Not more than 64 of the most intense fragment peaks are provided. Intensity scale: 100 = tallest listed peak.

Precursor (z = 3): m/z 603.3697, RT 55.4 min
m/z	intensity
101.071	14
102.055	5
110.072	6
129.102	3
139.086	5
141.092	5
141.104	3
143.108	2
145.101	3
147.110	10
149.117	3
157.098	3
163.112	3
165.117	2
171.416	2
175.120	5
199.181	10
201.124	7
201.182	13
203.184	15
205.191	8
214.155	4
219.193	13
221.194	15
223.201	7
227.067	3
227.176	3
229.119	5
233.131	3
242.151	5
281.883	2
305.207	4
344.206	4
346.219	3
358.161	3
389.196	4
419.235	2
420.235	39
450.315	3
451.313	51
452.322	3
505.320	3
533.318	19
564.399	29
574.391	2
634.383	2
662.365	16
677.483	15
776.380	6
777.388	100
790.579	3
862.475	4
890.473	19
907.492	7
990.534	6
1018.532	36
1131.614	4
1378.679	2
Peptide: (+304.21)-DLEDLQILIK(+304.21), probability 99%
Modified residues: an iTRAQ 8-plex tag on the N-terminus and an iTRAQ 8-plex tag on K10; Matched intensity: 68%
Peaks accounted for:
immonium Q 101.071
immonium E 102.055
int IL-CO 199.181
int DL-CO 201.124
int LQ-CO 214.155
int IL 227.176
int DL 229.119
int LQ 242.151
int LED 358.161
b1 420.235
y1 451.313
b2 533.318
y2 564.399
b3 662.365
y3 677.483
b4 777.388
a5 862.475
b5 890.473
a6 990.534
b6 1018.532
b7 1131.614

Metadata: Sample source (organism): Capra hircus. Recorded for this sample: strain: Anhui white goat; material: ovary; itraq mix: prepubertal and pubertal ovaries. Digestion of the proteins employed trypsin. Instrument for these spectra: Q Exactive HF.